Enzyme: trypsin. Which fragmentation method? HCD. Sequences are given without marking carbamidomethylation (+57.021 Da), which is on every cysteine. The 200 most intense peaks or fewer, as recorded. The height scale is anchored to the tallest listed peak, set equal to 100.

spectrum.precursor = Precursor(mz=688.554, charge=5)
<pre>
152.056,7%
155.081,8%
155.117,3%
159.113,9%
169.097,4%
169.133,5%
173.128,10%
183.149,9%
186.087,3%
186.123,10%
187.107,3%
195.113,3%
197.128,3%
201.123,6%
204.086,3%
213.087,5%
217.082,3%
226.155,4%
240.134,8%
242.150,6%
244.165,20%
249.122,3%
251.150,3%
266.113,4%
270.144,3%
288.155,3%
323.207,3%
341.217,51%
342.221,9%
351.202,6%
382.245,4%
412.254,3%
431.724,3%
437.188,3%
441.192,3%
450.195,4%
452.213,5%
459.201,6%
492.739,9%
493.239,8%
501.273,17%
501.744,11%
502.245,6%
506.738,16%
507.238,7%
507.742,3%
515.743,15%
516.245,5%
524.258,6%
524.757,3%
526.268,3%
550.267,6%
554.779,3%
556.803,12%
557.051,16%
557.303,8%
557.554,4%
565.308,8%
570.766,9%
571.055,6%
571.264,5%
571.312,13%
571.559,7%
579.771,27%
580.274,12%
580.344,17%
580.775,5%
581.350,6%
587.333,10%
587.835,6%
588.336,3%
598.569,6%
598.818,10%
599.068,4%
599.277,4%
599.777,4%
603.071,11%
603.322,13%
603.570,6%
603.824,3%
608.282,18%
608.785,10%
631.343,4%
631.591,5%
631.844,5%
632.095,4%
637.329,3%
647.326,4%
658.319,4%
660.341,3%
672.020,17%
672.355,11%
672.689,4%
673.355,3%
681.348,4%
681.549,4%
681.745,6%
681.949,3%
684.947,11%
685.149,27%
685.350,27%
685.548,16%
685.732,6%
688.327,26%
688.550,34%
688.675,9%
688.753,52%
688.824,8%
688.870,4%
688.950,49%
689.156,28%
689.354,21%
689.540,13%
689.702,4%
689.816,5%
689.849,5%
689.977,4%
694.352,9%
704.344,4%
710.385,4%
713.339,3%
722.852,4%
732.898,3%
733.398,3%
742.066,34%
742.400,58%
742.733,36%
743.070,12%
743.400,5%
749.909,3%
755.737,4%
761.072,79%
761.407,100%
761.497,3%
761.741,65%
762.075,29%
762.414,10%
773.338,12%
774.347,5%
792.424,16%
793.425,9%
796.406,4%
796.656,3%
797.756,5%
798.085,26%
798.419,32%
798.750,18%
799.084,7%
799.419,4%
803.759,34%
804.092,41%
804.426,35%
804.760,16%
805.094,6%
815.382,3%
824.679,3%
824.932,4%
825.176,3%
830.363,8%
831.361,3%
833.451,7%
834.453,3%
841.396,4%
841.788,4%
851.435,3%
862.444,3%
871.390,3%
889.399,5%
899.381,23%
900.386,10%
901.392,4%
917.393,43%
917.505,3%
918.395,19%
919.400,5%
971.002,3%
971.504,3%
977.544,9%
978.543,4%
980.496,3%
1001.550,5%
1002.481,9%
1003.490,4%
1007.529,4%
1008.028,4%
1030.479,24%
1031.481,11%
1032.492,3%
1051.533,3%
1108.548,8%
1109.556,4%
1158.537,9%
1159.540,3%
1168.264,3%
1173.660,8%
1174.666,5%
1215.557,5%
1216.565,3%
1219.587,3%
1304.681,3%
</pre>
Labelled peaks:
244.165 → y2 +PK
341.217 → y3 +P
412.254 → y4 +A
242.150 → y5²⁺ +A
580.344 → y6 +P
792.424 → y8 +PD
977.544 → y10 +GK
1173.660 → y12 +PV
587.333 → y12²⁺
732.898 → y14²⁺ +YQ
1007.529 → y19²⁺
672.020 → y19³⁺
742.066 → y21³⁺ +PI
761.072 → y22³⁺ +G
803.759 → y23³⁺ +Q
658.319 → b6
773.338 → b7 +D
830.363 → b8 +G
917.393 → b9 +S
459.201 → b9²⁺
1030.479 → b10 +L
515.743 → b10²⁺
1158.537 → b11 +Q
579.771 → b11²⁺
1215.557 → b12 +G
608.282 → b12²⁺
226.155 → y2-H2O
323.207 → y3-H2O
240.134 → b3-H2O
899.381 → b9-H2O
450.195 → b9-H2O²⁺
506.738 → b10-H2O²⁺
570.766 → b11-H2O²⁺
599.277 → b12-H2O²⁺
704.344 → b14-H2O²⁺
889.399 → a9
1002.481 → a10
684.947 → precursor-H2O⁵⁺
685.149 → precursor-NH3⁵⁺
688.550 → precursor⁵⁺
155.081 → int. GP
169.097 → int. PA
169.133 → int. PV-CO
173.128 → int. SI-CO
186.087 → int. QG
186.123 → int. GK
195.113 → int. PP
197.128 → int. PV
201.123 → int. SI
213.087 → int. PD
251.150 → int. HI
382.245 → int. PVGK
437.188 → int. GNQH
452.213 → int. PDPAA
647.326 → int. PIGNQH
342.221 → y3 M+1
507.238 → b10-H2O²⁺ M+1
507.742 → b10-H2O²⁺ M+2
516.245 → b10²⁺ M+1
571.264 → b11-H2O²⁺ M+1
580.274 → b11²⁺ M+1
580.775 → b11²⁺ M+2
581.350 → y6 M+1
587.835 → y12²⁺ M+1
588.336 → y12²⁺ M+2
599.777 → b12-H2O²⁺ M+1
608.785 → b12²⁺ M+1
672.355 → y19³⁺ M+1
672.689 → y19³⁺ M+2
685.350 → precursor-NH3⁵⁺ M+1
685.548 → precursor-NH3⁵⁺ M+2
688.753 → precursor⁵⁺ M+1
688.950 → precursor⁵⁺ M+2
689.156 → precursor⁵⁺ M+3
733.398 → y14²⁺ M+1
742.400 → y21³⁺ M+1
742.733 → y21³⁺ M+2
743.070 → y21³⁺ M+3
761.407 → y22³⁺ M+1
761.741 → y22³⁺ M+2
762.075 → y22³⁺ M+3
774.347 → b7 M+1
793.425 → y8 M+1
804.092 → y23³⁺ M+1
804.426 → y23³⁺ M+2
804.760 → y23³⁺ M+3
831.361 → b8 M+1
900.386 → b9-H2O M+1
901.392 → b9-H2O M+2
918.395 → b9 M+1
919.400 → b9 M+2
978.543 → y10 M+1
1003.490 → a10 M+1
1008.028 → y19²⁺ M+1
1031.481 → b10 M+1
1032.492 → b10 M+2
1159.540 → b11 M+1
1174.666 → y12 M+1
1216.565 → b12 M+1
Peptide candidates:
1) GSIDREDGSLQGPIGNQHIYQPVGKPDPAAPPK [fairly high]
Modifications: none; Chemical formula: C150H236N44O49; Share of listed intensity explained: 70%; Backbone bonds with an ion: 17 of 32; Measured neutral mass: 3437.734 Da; Stretches of unproven order: G1-E6, P13-I14, G15-I19, Y20-Q21, P22-V23, G24-K25, P26-D27, P32-K33